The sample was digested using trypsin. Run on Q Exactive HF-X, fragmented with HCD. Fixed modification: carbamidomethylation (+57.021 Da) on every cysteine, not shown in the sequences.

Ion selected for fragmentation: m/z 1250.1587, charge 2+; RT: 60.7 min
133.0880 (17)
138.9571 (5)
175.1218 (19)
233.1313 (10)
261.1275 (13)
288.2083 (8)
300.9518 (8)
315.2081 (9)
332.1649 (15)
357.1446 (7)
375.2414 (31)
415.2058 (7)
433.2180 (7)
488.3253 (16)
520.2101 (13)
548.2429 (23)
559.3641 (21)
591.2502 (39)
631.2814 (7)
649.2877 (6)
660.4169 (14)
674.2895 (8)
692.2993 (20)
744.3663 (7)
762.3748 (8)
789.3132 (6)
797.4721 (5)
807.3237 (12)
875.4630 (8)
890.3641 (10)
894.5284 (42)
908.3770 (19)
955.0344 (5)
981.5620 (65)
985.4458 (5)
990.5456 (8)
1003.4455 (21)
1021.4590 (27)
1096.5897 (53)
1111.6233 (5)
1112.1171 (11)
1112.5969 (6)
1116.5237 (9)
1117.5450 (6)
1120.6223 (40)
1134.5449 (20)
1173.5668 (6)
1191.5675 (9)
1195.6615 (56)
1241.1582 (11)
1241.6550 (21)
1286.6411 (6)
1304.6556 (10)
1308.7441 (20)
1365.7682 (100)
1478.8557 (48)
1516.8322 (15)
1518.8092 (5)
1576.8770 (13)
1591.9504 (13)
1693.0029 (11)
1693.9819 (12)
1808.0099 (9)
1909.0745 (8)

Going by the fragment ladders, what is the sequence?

Converting the precursor at m/z 1250.1587 (2+) to neutral mass gives 2498.303 Da.

y series | from C-terminus | start H2O + H+ (19.018):
y1 175.1218: +156.1040 = R
y2 288.2083: +113.0865 = L/I
y3 375.2414: +87.0331 = S
y4 488.3253: +113.0839 = L/I
y5 559.3641: +71.0388 = A
y6 660.4169: +101.0528 = T
y7 797.4721: +137.0552 = H
y8 894.5284: +97.0563 = P
y9 981.5620: +87.0336 = S
y10 1096.5897: +115.0277 = D
y11 1195.6615: +99.0718 = V
y12 1308.7441: +113.0826 = L/I
y13 1365.7682: +57.0241 = G
y14 1478.8557: +113.0875 = L/I
y15 1591.9504: +113.0947 = L/I
y16 1693.0029: +101.0525 = T
y17 1808.0099: +115.0070 = D
y18 1909.0745: +101.0646 = T
The whole peptide (MH+) lies 590.24 above the last y ion, matching an unassigned stretch

From a start of one proton (1.007), the b ions read from the N-terminal end:
b(n) 357.1446: +356.1373 = an unassigned stretch
b(n) 520.2101: +163.0655 = Y
b(n) 591.2502: +71.0401 = A
b(n) 692.2993: +101.0491 = T
b(n) 807.3237: +115.0244 = D
b(n) 908.3770: +101.0533 = T
b(n) 1021.4590: +113.0820 = L/I
b(n) 1134.5449: +113.0859 = L/I
b(n) 1191.5675: +57.0226 = G
b(n) 1304.6556: +113.0881 = L/I

That gives [356.1373 Da]YATDTLLGLVDSPHTALSLR; these steps do not settle the rest. Leu and Ile weigh the same, so both are written L.

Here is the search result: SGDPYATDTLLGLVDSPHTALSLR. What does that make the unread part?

356.1373 = SGDP (calculated 356.133)
Peptide mass: 2498.265 Da (calculated).

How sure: 99%
Matched peaks:
y1+	175.1218
internal PY-CO	233.1313
internal PY	261.1275
y2+	288.2083
internal PYA	332.1649
b4+	357.1446
y3+	375.2414
y4+	488.3253
b5+	520.2101
internal PYATD	548.2429
y5+	559.3641
b6+	591.2502
internal PYATDT	649.2877
y6+	660.4169
b7-H2O+	674.2895
b7+	692.2993
b8-H2O+	789.3132
y7+	797.4721
b8+	807.3237
b9-H2O+	890.3641
y8+	894.5284
b9+	908.3770
y18++	955.0344
y9+	981.5620
y19++	990.5456
b10-H2O+	1003.4455
b10+	1021.4590
y10+	1096.5897
y21-H2O++	1111.6233
y21-H2O++ isotope	1112.1171
b11-H2O+	1116.5237
y21++	1120.6223
b11+	1134.5449
b12-H2O+	1173.5668
b12+	1191.5675
y11+	1195.6615
prec-H2O++	1241.1582
prec-NH3++	1241.6550
b13-H2O+	1286.6411
b13+	1304.6556
y12+	1308.7441
y13+	1365.7682
y14+	1478.8557
y15+	1591.9504
y16+	1693.0029
y17+	1808.0099
y18+	1909.0745